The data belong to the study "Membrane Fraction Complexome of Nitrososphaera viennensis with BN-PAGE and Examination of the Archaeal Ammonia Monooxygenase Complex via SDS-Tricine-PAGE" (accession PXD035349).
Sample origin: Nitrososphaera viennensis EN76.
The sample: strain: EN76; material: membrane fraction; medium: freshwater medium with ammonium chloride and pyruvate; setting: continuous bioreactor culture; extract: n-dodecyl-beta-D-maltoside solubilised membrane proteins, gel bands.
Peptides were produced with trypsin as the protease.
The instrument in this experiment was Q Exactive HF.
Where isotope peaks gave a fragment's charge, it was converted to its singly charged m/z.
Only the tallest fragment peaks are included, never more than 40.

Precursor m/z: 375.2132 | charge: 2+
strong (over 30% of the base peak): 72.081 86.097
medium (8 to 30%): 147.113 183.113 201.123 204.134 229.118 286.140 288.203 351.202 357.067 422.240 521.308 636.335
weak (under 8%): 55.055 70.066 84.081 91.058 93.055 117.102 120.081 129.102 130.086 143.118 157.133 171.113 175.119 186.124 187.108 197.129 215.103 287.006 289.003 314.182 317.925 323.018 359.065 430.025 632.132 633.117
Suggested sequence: LDVAFGK
Estimated probability: 99%
Modifications: none; Precursor mass error: -0.1 ppm; Matched intensity: 77%; Cleavages seen: 6 of 6; Protein: DUF432 domain-containing protein (NVIE_000120, A0A060HBN5); Precursor neutral mass: 748.412 Da; Stretches of unproven order: none
Fragment annotation:
  72.081 imm. V
  84.081 imm. K-NH3
  86.097 imm. L/I
  120.081 imm. F
  129.102 y1-H2O
  130.086 y1-NH3
  143.118 int VA-CO
  147.113 y1
  171.113 int VA
  186.124 y2-H2O
  187.108 y2-NH3
  201.123 a2
  204.134 y2
  215.103 int DV
  229.118 b2
  286.140 int DVA
  351.202 y3
  422.240 y4
  521.308 y5
  636.335 y6